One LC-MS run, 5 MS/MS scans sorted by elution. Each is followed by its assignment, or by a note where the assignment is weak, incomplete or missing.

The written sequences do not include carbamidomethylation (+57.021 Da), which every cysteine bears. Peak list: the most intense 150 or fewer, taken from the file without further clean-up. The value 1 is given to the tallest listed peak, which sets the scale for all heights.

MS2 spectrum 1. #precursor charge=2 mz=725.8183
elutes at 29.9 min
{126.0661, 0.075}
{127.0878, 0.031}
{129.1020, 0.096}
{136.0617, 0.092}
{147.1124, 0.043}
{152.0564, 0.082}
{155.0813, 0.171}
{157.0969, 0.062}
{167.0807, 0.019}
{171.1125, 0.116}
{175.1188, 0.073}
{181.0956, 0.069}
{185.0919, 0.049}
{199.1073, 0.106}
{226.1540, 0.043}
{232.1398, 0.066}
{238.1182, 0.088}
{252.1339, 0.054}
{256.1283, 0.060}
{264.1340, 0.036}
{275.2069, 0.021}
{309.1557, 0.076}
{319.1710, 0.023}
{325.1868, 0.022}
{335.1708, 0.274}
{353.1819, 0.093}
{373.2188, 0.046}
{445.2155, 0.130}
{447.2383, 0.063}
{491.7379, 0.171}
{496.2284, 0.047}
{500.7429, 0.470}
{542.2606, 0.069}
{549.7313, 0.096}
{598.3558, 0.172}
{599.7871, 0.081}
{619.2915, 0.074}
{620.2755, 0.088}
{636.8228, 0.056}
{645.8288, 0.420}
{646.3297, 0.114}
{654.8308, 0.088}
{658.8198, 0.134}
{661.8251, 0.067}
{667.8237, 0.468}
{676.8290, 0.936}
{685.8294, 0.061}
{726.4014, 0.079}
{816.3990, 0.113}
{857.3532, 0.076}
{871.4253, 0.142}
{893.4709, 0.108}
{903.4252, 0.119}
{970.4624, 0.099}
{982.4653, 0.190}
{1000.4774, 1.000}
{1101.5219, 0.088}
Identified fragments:
a2 127.0878
internal-VG-CO 129.1020
b2 155.0813
internal-VG 157.0969
internal-PS-H2O 167.0807
internal-PT-CO 171.1125
y1 175.1188
internal-PT-H2O 181.0956
internal-PS 185.0919
internal-PT 199.1073
y2 232.1398
internal-GPT-H2O 238.1182
b3 252.1339
internal-GPT 256.1283
y3 319.1710
a4 325.1868
b4-H2O 335.1708
b4 353.1819
y5-H3PO4 445.2155
y11-H3PO4++ 500.7429
y11++ 549.7313
y13-H3PO4++ 599.7871
parent-H3PO4++ 676.8290
y9-H3PO4 816.3990
y8 857.3532
y10-H3PO4 903.4252
y11-H3PO4 1000.4774
y12-H3PO4 1101.5219
Leading candidate: PGPTPSGTNVGS[+79.9663]SGR, fair; else PGPTPSGTNVGSS[+79.9663]GR, speculative
Too few site-determining ions to place the modification firmly.

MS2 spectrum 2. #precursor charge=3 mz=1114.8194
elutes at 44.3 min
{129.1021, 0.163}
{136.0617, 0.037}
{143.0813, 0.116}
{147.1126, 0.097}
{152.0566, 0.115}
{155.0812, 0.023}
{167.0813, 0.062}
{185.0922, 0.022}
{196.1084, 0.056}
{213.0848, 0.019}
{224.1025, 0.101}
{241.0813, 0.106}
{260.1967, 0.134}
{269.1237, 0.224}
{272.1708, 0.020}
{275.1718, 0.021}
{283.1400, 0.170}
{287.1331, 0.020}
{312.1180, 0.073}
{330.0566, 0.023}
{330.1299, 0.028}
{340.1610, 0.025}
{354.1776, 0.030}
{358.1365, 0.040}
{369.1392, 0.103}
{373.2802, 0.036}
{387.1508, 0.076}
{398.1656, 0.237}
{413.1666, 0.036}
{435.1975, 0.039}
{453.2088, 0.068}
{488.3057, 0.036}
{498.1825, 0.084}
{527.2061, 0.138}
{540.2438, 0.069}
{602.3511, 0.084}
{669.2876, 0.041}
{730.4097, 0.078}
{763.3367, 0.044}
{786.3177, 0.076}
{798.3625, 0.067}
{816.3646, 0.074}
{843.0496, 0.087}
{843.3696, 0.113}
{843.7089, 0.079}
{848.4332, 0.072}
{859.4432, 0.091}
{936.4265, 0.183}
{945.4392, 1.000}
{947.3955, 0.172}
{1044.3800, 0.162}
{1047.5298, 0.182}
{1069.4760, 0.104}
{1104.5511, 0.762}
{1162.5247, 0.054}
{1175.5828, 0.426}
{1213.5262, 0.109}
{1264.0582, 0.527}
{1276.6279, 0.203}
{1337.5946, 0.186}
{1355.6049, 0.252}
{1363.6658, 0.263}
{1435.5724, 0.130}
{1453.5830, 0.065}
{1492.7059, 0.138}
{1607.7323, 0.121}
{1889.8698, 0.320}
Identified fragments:
y1-H2O 129.1021
b2 143.0813
y1 147.1126
internal-PG 155.0812
internal-PS-H2O 167.0813
internal-PS 185.0922
y2 260.1967
b4-H3PO4 269.1237
internal-PGQ 283.1400
internal-QND 358.1365
y3 373.2802
internal-PGQD 398.1656
b6-H3PO4 453.2088
y4 488.3057
internal-PGQDE 527.2061
b7-H3PO4 540.2438
y5 602.3511
y6 730.4097
y7 859.4432
y18-H2O++ 936.4265
y18++ 945.4392
y9 1047.5298
y10 1104.5511
y11 1175.5828
y12 1276.6279
b14-H3PO4 1355.6049
y13 1363.6658
b14-H2O 1435.5724
b14 1453.5830
y14 1492.7059
y15 1607.7323
y18 1889.8698
Leading candidate: AAGS[+79.9663]PSSSDQDEKLPGQDESTAGTSEQNDILK, speculative; else AAGSPSSS[+79.9663]DQDEKLPGQDESTAGTSEQNDILK, speculative; else AAGSPS[+79.9663]SSDQDEKLPGQDESTAGTSEQNDILK, speculative; else AAGSPSS[+79.9663]SDQDEKLPGQDESTAGTSEQNDILK, speculative
Too few site-determining ions to place the modification firmly.

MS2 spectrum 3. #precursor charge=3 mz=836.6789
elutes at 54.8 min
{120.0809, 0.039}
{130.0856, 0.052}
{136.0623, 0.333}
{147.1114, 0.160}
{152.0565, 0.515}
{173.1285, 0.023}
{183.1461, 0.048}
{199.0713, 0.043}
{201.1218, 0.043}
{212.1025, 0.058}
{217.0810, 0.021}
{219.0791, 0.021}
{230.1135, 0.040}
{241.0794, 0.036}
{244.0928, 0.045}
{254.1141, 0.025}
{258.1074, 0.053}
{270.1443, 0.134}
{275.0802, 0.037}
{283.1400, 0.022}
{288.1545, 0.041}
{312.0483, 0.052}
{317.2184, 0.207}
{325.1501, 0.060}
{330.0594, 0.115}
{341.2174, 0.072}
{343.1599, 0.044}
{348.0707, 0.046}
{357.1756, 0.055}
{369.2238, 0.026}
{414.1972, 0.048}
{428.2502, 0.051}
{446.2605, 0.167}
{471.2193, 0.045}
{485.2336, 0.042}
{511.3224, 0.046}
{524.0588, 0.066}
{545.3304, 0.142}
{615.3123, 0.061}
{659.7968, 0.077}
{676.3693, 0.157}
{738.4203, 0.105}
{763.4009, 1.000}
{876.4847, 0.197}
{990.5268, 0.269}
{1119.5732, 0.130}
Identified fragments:
y1-NH3 130.0856
y1 147.1114
internal-SL-CO 173.1285
internal-SL 201.1218
internal-SM 219.0791
internal-EQ-CO 230.1135
internal-EN 244.0928
internal-EQ 258.1074
b3-H2O 270.1443
internal-NC 275.0802
b3 288.1545
y3 317.2184
b4-H2O 357.1756
y4-H2O 428.2502
y4 446.2605
b5-H2O 471.2193
internal-QENI 485.2336
y5 545.3304
y11-H2O++ 615.3123
y6 676.3693
y7 763.4009
y8 876.4847
y9 990.5268
y10 1119.5732
Leading candidate: SSLSNCNSDS[+79.9663]EQENISMVEGLK, speculative; else SSLSNCNS[+79.9663]DSEQENISMVEGLK, speculative; else SSLS[+79.9663]NCNSDSEQENISMVEGLK, speculative
Too few site-determining ions to place the modification firmly.

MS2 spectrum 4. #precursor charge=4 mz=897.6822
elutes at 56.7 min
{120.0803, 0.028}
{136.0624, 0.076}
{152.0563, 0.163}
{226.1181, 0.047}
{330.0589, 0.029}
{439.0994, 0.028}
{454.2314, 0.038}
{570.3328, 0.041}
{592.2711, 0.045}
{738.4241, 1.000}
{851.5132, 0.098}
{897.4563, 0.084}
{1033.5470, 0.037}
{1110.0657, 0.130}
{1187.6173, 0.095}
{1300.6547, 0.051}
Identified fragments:
internal-PQ 226.1181
internal-PQLD 454.2314
y6 570.3328
y8 738.4241
y9 851.5132
y22++ 1110.0657
Leading candidate: SS[+79.9663]PQLDPLRKS[+79.9663]PTM[+15.9949]EQAVQTASAHLPAPAAVGR, speculative; else S[+79.9663]S[+79.9663]PQLDPLRKSPTM[+15.9949]EQAVQTASAHLPAPAAVGR, speculative; else S[+79.9663]SPQLDPLRKS[+79.9663]PTM[+15.9949]EQAVQTASAHLPAPAAVGR, speculative
Too few site-determining ions to place the modification firmly.

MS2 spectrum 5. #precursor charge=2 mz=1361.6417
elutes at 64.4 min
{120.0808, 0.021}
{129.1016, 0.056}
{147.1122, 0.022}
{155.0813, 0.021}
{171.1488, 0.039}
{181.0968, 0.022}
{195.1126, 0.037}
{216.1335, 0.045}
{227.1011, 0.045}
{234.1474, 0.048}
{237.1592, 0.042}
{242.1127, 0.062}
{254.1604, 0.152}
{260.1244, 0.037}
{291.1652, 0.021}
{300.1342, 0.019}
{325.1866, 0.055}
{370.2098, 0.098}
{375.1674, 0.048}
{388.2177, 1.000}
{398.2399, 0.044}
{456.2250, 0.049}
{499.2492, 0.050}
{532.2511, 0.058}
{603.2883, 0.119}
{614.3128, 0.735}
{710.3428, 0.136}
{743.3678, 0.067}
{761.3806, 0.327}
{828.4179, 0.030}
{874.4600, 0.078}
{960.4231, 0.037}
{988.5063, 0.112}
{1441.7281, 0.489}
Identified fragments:
F immonium 120.0808
y1-H2O 129.1016
y1 147.1122
internal-PG 155.0813
a2 171.1488
y2-H2O 216.1335
internal-PE 227.1011
y2 234.1474
internal-PGS 242.1127
y3 291.1652
b4-H2O 325.1866
y4-H2O 370.2098
internal-VGSM 375.1674
y4 388.2177
b5-H2O 456.2250
y5-H2O 499.2492
y6 614.3128
b8 743.3678
y7 761.3806
y8 874.4600
y9 988.5063
y13 1441.7281
Leading candidate: VVGSMPTAGSAGS[+79.9663]VPENLNLFPEPGSK, tentative; else VVGSMPTAGS[+79.9663]AGSVPENLNLFPEPGSK, speculative; else VVGS[+79.9663]MPTAGSAGSVPENLNLFPEPGSK, speculative
Too few site-determining ions to place the modification firmly.

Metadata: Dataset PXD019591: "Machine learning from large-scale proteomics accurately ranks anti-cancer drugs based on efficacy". The sample was sourced from Homo sapiens. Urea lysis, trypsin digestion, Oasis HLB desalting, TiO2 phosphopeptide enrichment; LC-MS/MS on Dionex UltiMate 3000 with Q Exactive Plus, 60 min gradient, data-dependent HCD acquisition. Recorded for this sample: material: cancer cell line. Proteolysis was carried out with trypsin. MS/MS acquired on Q Exactive Plus.